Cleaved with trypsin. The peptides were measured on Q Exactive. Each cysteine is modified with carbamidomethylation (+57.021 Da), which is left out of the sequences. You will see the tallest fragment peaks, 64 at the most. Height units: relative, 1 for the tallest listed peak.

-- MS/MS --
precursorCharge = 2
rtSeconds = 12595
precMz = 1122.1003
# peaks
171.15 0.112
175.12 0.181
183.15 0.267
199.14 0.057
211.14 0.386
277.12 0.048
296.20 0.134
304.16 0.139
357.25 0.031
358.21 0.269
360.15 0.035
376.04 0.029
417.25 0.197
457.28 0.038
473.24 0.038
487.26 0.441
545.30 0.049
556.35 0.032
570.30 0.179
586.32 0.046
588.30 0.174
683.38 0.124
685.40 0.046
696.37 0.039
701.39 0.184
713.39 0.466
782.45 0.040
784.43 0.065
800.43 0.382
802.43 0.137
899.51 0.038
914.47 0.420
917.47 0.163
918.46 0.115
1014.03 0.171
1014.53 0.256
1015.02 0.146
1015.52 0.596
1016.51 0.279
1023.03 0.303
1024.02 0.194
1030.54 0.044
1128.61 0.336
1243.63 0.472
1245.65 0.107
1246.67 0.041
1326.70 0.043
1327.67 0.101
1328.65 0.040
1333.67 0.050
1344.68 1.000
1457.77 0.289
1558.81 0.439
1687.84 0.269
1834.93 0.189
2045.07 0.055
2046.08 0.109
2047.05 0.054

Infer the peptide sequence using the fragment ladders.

The precursor has m/z 1122.1003 and charge 2+, which gives a neutral mass of 2242.186 Da.

Take water plus a proton (19.018) as the start and read the y series from the C-terminus:
y1 175.12: +156.10 = R
y2 304.16: +129.04 = E
y3 417.25: +113.09 = L/I
y4 545.30: +128.05 = Q
y6 713.39: +168.09 = a gap, perhaps A + P
y7 800.43: +87.04 = S
y8 914.47: +114.04 = N
y9 1015.52: +101.05 = T
y10 1128.61: +113.09 = L/I
y11 1243.63: +115.02 = D
y12 1344.68: +101.05 = T
y13 1457.77: +113.09 = L/I
y14 1558.81: +101.04 = T
y15 1687.84: +129.03 = E
y16 1834.93: +147.09 = F
y18 2045.07: +210.14 = a gap, perhaps L/I + P
What is left from the last y ion to MH+: 198.12 = tentatively V + V

b ions read from the N-terminal end; the starting point is a proton (1.007):
b2 199.14: +198.13 = tentatively V + V
b3 296.20: +97.06 = P
b5 556.35: +260.15 = a gap, perhaps F + L/I
b6 685.40: +129.05 = E

The complement of y 1834.93 lies 113.07 from b 296.20: L/I

Together the steps give [198.13]PLFETLTDLTNS[168.09]QLER, with each open stretch written as its mass. L is written for L/I.

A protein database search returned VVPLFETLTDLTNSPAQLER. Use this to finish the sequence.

The gap of 198.13 is VV, calculated 198.137.
The gap of 168.09 is PA, calculated 168.090.
Its calculated mass is 2242.185 Da, and the precursor gives 2242.186.

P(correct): 0.99
Fragment ions:
175.12: y1+ +R
304.16: y2+ +E
417.25: y3+ +L
545.30: y4+ +Q
713.39: y6+ +PA
800.43: y7+ +S
914.47: y8+ +N
1015.52: y9+ +T
1128.61: y10+ +L
1243.63: y11+ +D
1344.68: y12+ +T
1457.77: y13+ +L
1558.81: y14+ +T
1687.84: y15+ +E
1834.93: y16+ +F
2045.07: y18+ +PL
1023.03: y18++
199.14: b2+ +VV
296.20: b3+ +P
556.35: b5+ +LF
685.40: b6+ +E
696.37: y6-NH3+
1327.67: y12-NH3+
1014.03: y18-H2O++
1014.53: y18-NH3++
171.15: a2+
183.15: internal PL-CO
211.14: internal PL
277.12: internal FE
358.21: internal PLF
457.28: internal VPLF
487.26: internal PLFE
701.39: internal PLFETL
2046.08: y18+ isotope